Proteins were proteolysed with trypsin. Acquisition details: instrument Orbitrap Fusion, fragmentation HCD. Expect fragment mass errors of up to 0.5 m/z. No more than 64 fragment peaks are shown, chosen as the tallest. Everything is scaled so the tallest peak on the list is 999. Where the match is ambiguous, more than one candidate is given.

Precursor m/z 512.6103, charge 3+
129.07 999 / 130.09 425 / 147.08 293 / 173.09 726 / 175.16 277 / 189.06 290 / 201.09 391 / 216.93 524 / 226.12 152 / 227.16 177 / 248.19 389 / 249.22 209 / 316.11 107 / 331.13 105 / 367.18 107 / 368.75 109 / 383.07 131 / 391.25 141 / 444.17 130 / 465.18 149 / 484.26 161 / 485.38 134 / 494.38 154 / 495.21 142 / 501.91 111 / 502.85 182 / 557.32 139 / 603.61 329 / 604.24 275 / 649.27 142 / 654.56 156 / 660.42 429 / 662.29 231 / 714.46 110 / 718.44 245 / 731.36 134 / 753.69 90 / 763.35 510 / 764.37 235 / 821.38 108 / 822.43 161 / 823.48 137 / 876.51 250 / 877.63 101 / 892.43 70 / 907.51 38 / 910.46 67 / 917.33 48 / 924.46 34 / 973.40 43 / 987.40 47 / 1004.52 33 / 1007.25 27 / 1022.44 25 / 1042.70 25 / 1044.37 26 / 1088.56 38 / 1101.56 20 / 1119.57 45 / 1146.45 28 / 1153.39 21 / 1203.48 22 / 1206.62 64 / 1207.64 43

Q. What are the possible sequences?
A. {"TDISDKITSDLVTK": 0.99}

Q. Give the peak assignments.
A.
ion	m/z
y1	147.08
y2	248.19
y6	662.29
y7	763.35
y8	876.51
y9	1004.52
y9²⁺	502.85
y10	1119.57
y11	1206.62
y11²⁺	603.61
b2	216.93
y1-H2O	129.07
y5-H2O	557.32
y10-H2O	1101.56
a2	189.06
y12²⁺ or b6	660.42
y7 M+1	764.37
y8 M+1	877.63
y11 M+1	1207.64

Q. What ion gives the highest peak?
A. At m/z 129.07 the ion is y1-H2O, which denotes the last residue (K), charge 1+ after loss of water.

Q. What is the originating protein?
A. Cytoskeleton-associated protein 5-A-like isoform X1 (LOC108715250, A0A8J1KHR5), residues 852 to 865; it is shared, with other genes numbering 2.

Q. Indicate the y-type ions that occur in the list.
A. y1, y2, y6, y7, y8, y9, y10 and y11.

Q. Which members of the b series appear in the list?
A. b2.